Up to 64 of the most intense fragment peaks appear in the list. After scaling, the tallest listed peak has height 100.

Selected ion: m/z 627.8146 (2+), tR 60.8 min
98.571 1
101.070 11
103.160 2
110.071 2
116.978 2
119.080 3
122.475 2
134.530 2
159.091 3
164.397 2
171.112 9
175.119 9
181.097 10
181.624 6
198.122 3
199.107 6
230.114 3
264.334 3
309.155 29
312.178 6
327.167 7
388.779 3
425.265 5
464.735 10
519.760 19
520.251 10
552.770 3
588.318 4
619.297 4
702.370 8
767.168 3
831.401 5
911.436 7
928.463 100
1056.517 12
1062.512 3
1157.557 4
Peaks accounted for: 175.119 is y1 | 312.178 is y2 | 425.265 is y3 | 588.318 is y4 | 702.370 is y5 | 831.401 is y6 | 928.463 is y7 | 464.735 is y7²⁺ | 1056.517 is y8 | 1157.557 is y9 | 199.107 is b2 | 327.167 is b3 | 911.436 is y7-NH3 | 519.760 is y8-H2O²⁺ | 520.251 is y8-NH3²⁺ | 181.097 is b2-H2O | 309.155 is b3-H2O | 1062.512 is b9-H2O | 171.112 is a2 | 619.297 is p-NH3²⁺ | 230.114 is internal TQ | 101.070 is immonium Q | 110.071 is immonium H
First choice: PTQPENYLHR (0.99)
Formula: C55H83N17O17
Calculated mass: 1253.6153 Da
Intensity explained: 88%
Backbone bonds with an ion: 9 of 9
Measured neutral mass: 1253.615 Da
Termini: one end was not made by the enzyme
Residues the ladder does not order: none

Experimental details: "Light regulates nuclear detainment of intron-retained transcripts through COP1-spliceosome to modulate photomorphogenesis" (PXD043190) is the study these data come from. Material from Arabidopsis thaliana was analysed. The digesting enzyme was trypsin. Acquired on Orbitrap Fusion with HCD.